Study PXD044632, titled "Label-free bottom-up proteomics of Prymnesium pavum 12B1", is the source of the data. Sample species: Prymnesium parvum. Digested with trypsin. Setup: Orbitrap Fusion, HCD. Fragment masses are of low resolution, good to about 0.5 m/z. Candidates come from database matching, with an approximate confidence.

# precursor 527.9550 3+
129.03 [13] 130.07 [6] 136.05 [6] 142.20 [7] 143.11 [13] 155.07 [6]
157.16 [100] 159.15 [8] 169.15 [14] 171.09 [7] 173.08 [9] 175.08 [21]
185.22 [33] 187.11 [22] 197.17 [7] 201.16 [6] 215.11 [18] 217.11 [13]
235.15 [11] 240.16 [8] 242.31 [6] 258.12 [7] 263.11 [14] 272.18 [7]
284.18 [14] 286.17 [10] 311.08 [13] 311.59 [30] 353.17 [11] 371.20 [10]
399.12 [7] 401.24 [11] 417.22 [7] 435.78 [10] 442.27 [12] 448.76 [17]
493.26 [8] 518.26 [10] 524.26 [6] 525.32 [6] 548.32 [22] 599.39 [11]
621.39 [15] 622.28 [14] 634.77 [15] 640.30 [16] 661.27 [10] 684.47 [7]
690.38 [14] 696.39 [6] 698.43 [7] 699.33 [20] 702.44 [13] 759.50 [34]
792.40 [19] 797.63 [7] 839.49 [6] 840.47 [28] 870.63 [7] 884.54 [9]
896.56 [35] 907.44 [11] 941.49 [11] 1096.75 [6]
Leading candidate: AIEATSLHGTAELLR
Posterior probability: 0.99
Elemental formula: C68H116N20O23; Matched intensity: 38%; Taxon: Prymnesium parvum; Neutral mass: 1580.843 Da; Residues the ladder does not order: A1-I2, S6-L7, T10-E12
Interpreted peaks: 157.16 a2 or y1-H2O, 175.08 y1, 185.22 b2, 201.16 y3^2, 286.17 a3, 401.24 y3, 448.76 y8^2, 599.39 y11^2, 634.77 y12^2, 684.47 y6-H2O, 699.33 y13^2, 702.44 y6, 759.50 y7, 896.56 y8, 1096.75 y10